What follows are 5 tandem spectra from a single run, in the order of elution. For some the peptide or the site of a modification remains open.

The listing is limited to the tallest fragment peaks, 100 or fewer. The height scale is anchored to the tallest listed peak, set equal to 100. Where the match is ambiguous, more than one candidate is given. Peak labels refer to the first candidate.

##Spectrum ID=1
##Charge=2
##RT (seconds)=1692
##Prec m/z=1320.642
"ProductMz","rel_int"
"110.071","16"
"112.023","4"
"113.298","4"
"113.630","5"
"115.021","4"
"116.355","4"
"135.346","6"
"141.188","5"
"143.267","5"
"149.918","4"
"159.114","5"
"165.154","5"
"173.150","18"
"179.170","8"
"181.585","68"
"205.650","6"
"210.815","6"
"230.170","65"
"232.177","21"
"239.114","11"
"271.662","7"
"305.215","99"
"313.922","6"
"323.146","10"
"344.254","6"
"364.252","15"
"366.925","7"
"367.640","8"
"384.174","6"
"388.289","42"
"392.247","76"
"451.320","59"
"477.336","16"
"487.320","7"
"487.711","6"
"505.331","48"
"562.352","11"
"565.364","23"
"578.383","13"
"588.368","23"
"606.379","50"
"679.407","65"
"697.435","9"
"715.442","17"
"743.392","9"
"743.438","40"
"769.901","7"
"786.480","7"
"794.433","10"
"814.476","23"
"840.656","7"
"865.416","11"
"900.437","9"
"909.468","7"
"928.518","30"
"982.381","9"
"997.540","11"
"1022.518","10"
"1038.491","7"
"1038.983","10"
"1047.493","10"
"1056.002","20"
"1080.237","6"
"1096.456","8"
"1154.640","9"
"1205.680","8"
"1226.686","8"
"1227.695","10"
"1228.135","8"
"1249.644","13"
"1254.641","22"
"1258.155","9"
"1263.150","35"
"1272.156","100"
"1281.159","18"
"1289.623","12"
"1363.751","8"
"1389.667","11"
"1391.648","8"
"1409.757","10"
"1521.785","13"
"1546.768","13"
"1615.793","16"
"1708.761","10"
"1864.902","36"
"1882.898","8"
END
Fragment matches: immonium H at 110.071, cleaved tag at 305.215, internal HAN at 323.146, a1 at 364.252, b1 at 392.247, y1 at 451.320, a2 at 477.336, b2-H2O at 487.320, b2 at 505.331, y2 at 565.364, a3 at 578.383, b3-H2O at 588.368, b3 at 606.379, y3 at 679.407, a4 at 715.442, b4 at 743.438, a5 at 786.480, y4 at 794.433, b5 at 814.476, y13-H3PO4 2+ at 900.437, b6 at 928.518, b7-H3PO4 at 997.540, y6 at 1022.518, y9 at 1389.667
Leading candidate: (tmtpro)-SLTHANS(ph)RTHENNDNNK(tmtpro) [0.95]
Modifications: a TMTpro tag on the N-terminus, phosphorylation on S7 and a TMTpro tag on K17 | Chemical formula: C92[13C]14H173N32[15N]4O40P | Bonds covered: 12 of 16 | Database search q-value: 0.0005 | Protein's organism: Plasmodium falciparum

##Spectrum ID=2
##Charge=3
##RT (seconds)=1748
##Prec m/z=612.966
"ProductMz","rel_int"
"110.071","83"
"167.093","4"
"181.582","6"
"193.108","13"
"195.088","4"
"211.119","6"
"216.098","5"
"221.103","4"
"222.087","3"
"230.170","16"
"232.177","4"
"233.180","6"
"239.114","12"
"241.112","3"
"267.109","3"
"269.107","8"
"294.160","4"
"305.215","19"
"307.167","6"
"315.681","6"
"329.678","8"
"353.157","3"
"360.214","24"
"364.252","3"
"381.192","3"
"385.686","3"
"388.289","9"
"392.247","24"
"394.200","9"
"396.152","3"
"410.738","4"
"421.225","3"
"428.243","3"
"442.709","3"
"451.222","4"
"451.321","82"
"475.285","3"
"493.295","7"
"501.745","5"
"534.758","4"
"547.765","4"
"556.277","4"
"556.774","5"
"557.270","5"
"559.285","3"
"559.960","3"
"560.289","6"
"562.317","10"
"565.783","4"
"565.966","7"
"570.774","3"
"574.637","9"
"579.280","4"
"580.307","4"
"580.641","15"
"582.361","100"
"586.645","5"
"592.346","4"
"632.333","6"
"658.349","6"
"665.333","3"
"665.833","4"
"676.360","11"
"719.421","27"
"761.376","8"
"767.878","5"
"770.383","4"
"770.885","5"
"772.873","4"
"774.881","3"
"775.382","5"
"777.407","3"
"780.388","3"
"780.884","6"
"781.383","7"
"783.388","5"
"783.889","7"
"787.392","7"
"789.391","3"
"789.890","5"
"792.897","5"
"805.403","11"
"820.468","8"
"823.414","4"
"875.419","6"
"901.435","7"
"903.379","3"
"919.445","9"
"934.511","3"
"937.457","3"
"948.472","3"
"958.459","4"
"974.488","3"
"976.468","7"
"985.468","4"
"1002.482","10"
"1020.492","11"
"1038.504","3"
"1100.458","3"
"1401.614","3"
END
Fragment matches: immonium H at 110.071, internal TH-CO at 211.119, internal NT at 216.098, internal TH-H2O at 221.103, internal TH at 239.114, internal HM-CO at 241.112, internal HM at 269.107, cleaved tag at 305.215, internal NTH at 353.157, y3 2+ at 360.214, a1 at 364.252, b1 at 392.247, y4 2+ at 410.738, y1 at 451.321, b2-H2O at 475.285, b2 at 493.295, b3-H3PO4 at 562.317, b8-H3PO4 2+ at 579.280, precursor-H3PO4 3+ at 580.307, y2 at 582.361, b4-H3PO4 at 676.360, y3 at 719.421, b5-H3PO4 at 805.403, y4 at 820.468, b5 at 903.379, b6-H3PO4 at 919.445, y5 at 934.511, b7-H3PO4 at 1020.492, b7-H2O at 1100.458
Leading candidate: (tmtpro)-STS(ph)NENTHMK(tmtpro) [0.95]
Modifications: a TMTpro tag on the N-terminus, phosphorylation on S3 and a TMTpro tag on K10 | Chemical formula: C60[13C]14H124N17[15N]4O28PS | Bonds covered: 7 of 9 | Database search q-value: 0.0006 | Protein's organism: Plasmodium falciparum

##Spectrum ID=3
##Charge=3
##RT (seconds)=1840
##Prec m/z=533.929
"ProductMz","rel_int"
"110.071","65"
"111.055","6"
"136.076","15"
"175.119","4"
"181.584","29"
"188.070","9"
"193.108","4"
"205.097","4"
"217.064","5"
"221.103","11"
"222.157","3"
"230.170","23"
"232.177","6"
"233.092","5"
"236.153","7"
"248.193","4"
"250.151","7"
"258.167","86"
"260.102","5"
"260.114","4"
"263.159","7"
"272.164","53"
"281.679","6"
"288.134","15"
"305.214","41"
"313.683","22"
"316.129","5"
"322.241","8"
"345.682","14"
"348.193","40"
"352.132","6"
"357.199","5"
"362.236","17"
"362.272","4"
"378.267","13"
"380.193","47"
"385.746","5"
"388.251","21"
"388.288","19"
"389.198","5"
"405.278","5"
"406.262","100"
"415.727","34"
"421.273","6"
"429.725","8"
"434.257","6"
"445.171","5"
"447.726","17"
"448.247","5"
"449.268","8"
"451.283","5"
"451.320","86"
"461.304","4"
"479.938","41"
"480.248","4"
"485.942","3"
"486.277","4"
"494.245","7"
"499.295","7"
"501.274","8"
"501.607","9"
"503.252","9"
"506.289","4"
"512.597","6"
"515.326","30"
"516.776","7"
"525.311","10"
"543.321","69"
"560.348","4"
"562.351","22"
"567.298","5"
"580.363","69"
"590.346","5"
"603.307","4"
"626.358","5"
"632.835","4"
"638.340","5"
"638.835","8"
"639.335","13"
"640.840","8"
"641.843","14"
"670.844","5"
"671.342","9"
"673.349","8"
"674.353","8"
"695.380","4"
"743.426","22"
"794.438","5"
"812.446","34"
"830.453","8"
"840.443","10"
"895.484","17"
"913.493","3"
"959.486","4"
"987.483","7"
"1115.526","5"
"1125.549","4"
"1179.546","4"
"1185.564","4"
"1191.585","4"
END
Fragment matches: immonium H at 110.071, immonium Y at 136.076, b2-H2O 2+ at 263.159, b2 2+ at 272.164, y2-H2O 2+ at 281.679, cleaved tag at 305.214, b3 2+ at 345.682, a1 at 378.267, b4-H3PO4 2+ at 380.193, b1 at 406.262, y1 at 451.320, y5-H3PO4 2+ at 480.248, precursor-H3PO4 3+ at 501.274, precursor-H3PO4 3+ isotope at 501.607, precursor-CH4SO 3+ at 512.597, a2 at 515.326, b2-H2O at 525.311, b2 at 543.321, y2-H2O at 562.351, y2 at 580.363, b3-CH4SO at 626.358, y3 at 743.426, y4-H3PO4 at 812.446, y5-H3PO4 at 959.486
Leading candidate: (tmtpro)-THM(ox)S(ph)YEK(tmtpro) [0.99]
Modifications: a TMTpro tag on the N-terminus, oxidation on M3, phosphorylation on S4 and a TMTpro tag on K7 | Chemical formula: C54[13C]14H109N12[15N]4O23PS | Bonds covered: 6 of 6 | Protein's organism: Plasmodium falciparum

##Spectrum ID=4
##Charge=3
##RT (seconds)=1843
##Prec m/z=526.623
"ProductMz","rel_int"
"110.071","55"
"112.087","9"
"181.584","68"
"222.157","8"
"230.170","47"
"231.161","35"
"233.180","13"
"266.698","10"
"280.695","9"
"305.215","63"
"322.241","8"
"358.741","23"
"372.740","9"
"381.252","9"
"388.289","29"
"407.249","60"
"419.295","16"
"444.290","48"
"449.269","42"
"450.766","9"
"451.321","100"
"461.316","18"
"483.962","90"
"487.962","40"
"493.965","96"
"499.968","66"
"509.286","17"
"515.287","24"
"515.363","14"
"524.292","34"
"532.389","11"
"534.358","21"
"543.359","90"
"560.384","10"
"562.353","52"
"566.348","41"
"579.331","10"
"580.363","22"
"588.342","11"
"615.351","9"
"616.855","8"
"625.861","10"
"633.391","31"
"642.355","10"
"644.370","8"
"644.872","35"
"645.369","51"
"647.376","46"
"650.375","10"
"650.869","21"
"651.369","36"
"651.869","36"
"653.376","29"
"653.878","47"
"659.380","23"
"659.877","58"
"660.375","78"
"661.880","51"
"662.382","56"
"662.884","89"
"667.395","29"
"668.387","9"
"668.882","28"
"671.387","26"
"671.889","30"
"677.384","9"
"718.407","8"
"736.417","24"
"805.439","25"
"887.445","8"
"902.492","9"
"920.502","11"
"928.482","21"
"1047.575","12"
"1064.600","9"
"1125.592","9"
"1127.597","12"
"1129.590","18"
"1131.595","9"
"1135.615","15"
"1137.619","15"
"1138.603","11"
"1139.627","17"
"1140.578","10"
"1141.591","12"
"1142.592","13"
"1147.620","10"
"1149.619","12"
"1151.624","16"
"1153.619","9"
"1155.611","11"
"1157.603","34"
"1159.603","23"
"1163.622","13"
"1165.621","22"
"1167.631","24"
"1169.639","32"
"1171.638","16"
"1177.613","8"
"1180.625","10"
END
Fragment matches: immonium R-NH3 at 112.087, b1 2+ at 231.161, b2 2+ at 280.695, cleaved tag at 305.215, b4 2+ at 372.740, b5-H3PO4 2+ at 407.249, b6-H3PO4 2+ at 450.766, y1 at 451.321, b1 at 461.316, precursor-H3PO4 3+ at 493.965, b7-H3PO4 2+ at 515.287, a2 at 532.389, b2-NH3 at 543.359, b2 at 560.384, y2-H2O at 562.353, y2 at 580.363, y3-NH3 at 650.375, y3 at 667.395, y4-H3PO4 at 736.417, y6-H3PO4 at 920.502
Leading candidate: (tmtpro)-RVPSS(ph)SEK(tmtpro) [0.95] or (tmtpro)-RVPS(ph)SSEK(tmtpro) [0.05]
Too few site-determining ions to place the modification firmly.
Modifications: a TMTpro tag on the N-terminus, phosphorylation on S5 and a TMTpro tag on K8 | Chemical formula: C52[13C]14H115N14[15N]4O23P | Bonds covered: 6 of 7 | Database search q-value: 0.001 | Protein's organism: Plasmodium falciparum

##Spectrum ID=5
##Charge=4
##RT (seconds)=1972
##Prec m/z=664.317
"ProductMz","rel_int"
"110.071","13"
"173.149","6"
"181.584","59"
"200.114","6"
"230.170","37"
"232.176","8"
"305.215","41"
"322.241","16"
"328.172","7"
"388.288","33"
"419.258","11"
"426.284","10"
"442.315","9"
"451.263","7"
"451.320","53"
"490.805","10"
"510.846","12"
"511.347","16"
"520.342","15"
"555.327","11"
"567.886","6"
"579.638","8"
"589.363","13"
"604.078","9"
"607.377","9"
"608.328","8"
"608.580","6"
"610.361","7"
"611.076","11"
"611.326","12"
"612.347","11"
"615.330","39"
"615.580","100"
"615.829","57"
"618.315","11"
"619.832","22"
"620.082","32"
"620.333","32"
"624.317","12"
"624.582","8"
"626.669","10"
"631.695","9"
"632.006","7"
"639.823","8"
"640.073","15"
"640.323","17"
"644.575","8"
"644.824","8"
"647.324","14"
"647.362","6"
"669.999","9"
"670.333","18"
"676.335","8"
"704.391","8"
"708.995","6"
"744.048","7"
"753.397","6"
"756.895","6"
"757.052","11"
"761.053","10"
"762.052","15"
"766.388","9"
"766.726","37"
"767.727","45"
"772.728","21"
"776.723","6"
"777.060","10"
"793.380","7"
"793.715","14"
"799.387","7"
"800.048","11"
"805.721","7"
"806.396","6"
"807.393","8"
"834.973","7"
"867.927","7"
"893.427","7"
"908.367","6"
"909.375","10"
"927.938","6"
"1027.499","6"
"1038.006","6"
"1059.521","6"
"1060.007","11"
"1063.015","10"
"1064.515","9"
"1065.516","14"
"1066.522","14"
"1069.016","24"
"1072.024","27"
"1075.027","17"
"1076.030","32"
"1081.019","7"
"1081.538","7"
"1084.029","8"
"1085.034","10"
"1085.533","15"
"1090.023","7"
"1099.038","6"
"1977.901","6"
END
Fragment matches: cleaved tag at 305.215, b1 at 419.258, b2 2+ at 426.284, y1 at 451.320, b3 2+ at 490.805, y2-H3PO4 at 520.342, b4 2+ at 555.327, y3-H3PO4 at 607.377, b5 2+ at 612.347, y2 at 618.315, precursor-H3PO4 4+ at 639.823, precursor-H3PO4 4+ isotope at 640.073, precursor-H3PO4 4+ 2nd isotope at 640.323
Leading candidate: (tmtpro)-NK(tmtpro)EENC(cam)QS(ph)RDSS(ph)K(tmtpro) [0.70] or (tmtpro)-NK(tmtpro)EENC(cam)QSRDS(ph)S(ph)K(tmtpro) [0.20]
Too few site-determining ions to place the modification firmly.
Protein's organism: Plasmodium falciparum

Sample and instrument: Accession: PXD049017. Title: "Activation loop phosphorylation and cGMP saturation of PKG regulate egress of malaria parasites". This one is from Plasmodium falciparum 3D7. Sample conditions: strain: 3D7; material: schizonts; treatment: compound 2 for 2 h then washout for 15 min; extract: phosphopeptides (SMOAC TiO2 and Fe-NTA), high pH reversed-phase fraction; tmt mix: PKG-GFP control, pkg T695A and pkg T695E lines (rapamycin treated), 3 biological x 2 technical replicates; fraction: 4. Peptides were produced with trypsin as the protease. Run on Orbitrap Eclipse, fragmented with HCD.